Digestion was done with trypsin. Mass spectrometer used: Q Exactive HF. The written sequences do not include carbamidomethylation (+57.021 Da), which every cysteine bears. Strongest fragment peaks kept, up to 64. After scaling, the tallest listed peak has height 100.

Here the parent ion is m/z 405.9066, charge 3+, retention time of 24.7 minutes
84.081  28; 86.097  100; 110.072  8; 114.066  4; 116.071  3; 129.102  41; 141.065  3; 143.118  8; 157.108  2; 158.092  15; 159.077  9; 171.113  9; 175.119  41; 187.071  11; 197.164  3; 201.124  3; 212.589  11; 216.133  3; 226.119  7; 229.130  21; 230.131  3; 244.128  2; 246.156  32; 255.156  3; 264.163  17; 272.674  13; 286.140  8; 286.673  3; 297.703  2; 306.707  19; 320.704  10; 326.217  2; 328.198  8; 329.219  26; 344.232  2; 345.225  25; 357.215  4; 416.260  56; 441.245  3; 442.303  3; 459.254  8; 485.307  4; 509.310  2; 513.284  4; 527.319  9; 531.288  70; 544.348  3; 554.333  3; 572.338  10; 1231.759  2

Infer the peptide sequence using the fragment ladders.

The precursor at m/z 405.9066 with charge 3+ has a neutral mass of 1214.698 Da.

In the y series, reading runs from the C-terminus and begins at water plus a proton (19.018):
y1 175.119: +156.101 = R
y2 246.156: +71.037 = A
y3 345.225: +99.069 = V
y4 416.260: +71.035 = A
y5 531.288: +115.028 = D
From the final y ion to the whole peptide (MH+): 684.42 = an unassigned stretch

b ions, from the N-terminus, starting at a proton (1.007):
b2 216.133: +215.126 = a gap that may be K + S (this step gives no order)
b3 344.232: +128.099 = K
b4 459.254: +115.022 = D
b5 572.338: +113.084 = L/I

The complement of y 531.288 lies 113.09 from b 572.338: L/I

Partial sequence: [215.126 Da]KDLLDAVAR. Read L as L or I.

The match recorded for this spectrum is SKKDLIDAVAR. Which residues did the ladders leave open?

215.126: SK, 215.127 by calculation
The whole peptide comes to 1214.698 Da, against 1214.698 measured.

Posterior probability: 0.98
What each peak is:
86.10	imm L/I
531.29	y5
416.26	y4
175.12	y1
246.16	y2
84.08	imm K-NH3
345.23	y3
229.13	y2-NH3
158.09	y1-NH3
187.07	DA internal
572.34	b5
171.11	AV internal
159.08	DA-CO internal
286.14	DAV internal
328.20	y3-NH3
459.25	b4
143.12	AV-CO internal
485.31	KKDL internal
357.22	KDL internal
216.13	b2
441.25	b4-H2O
286.67	b5++
230.13	b4++
554.33	b5-H2O
244.13	KD internal
157.11	y1-H2O
344.23	b3
326.22	b3-H2O